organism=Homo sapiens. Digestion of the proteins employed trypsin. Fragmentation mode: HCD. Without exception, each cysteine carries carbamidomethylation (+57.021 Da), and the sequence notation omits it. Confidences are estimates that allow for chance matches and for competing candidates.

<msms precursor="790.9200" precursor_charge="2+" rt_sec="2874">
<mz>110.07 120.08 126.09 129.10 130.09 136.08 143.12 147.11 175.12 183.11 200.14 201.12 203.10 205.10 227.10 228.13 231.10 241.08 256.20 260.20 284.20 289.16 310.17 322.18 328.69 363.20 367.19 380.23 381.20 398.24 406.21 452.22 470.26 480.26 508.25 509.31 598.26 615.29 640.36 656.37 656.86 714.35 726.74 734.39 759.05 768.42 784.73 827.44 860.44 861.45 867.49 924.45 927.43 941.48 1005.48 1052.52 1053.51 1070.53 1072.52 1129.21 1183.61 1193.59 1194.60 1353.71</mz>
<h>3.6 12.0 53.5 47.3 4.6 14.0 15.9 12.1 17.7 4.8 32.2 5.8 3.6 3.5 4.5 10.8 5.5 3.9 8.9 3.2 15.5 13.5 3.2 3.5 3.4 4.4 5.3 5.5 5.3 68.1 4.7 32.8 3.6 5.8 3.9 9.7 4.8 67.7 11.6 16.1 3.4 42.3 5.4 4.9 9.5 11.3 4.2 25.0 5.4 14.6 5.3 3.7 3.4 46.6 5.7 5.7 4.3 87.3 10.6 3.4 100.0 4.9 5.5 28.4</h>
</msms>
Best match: NLK(ac)LENLVYYNR 0.75 or (ac)-NLKLENLVYYNR 0.25
The doubt is over which residue is modified.
Source protein: CaM kinase-like vesicle-associated protein (CAMKV, Q8NCB2)
Protein's organism: Homo sapiens
Peaks accounted for (best match):
175.12  y1
289.16  y2
452.22  y3
615.29  y4
714.35  y5
827.44  y6
941.48  y7
1070.53  y8
1183.61  y9
1353.71  y10
228.13  b2
398.24  b3
640.36  b5
867.49  b7
598.26  y4-NH3
924.45  y7-NH3
1052.52  y8-H2O
1053.51  y8-NH3
380.23  b3-H2O
200.14  a2
256.20  int. LK(ac)-CO
284.20  int. LK(ac)
470.26  int. LENL
126.09  K(ac)-NH3 immonium
136.08  Y immonium
143.12  K(ac) immonium